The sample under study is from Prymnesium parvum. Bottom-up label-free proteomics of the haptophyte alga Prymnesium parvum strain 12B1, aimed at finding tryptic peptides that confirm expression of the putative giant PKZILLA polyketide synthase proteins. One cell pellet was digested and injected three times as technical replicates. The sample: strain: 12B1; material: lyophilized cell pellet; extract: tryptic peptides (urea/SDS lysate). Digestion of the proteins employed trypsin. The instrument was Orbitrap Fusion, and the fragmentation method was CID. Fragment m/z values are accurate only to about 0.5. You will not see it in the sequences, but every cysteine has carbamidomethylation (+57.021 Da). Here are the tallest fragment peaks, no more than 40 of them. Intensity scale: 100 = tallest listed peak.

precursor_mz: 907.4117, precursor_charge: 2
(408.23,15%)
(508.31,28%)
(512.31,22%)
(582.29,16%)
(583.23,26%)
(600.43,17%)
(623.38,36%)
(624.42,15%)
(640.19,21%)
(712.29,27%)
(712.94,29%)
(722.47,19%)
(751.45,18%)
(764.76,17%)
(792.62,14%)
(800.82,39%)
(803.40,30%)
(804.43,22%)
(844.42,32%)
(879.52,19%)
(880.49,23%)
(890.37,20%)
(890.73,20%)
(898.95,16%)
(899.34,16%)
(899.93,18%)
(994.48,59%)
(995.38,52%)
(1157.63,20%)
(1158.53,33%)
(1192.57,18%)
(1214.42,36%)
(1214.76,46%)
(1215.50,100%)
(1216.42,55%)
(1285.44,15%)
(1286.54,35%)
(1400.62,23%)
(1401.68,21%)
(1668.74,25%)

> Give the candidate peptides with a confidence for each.
TLAENAGYDQQDTM(+15.99)IK (confidence 99%)

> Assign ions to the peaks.
508.31 y4, 623.38 y5, 751.45 y6, 879.52 y7, 994.48 y8, 1157.63 y9, 1214.76 y10, 1285.44 y11, 764.76 y13(2+), 800.82 y14(2+), 600.43 b6, 512.31 b5-NH3, 582.29 b6-H2O, 583.23 b6-NH3, 640.19 b7-NH3, 803.40 b8-NH3, 899.34 parent-NH3(2+), 624.42 y5 M+1

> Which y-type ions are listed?
y4, y5, y6, y7, y8, y9, y10, y11, y13 and y14.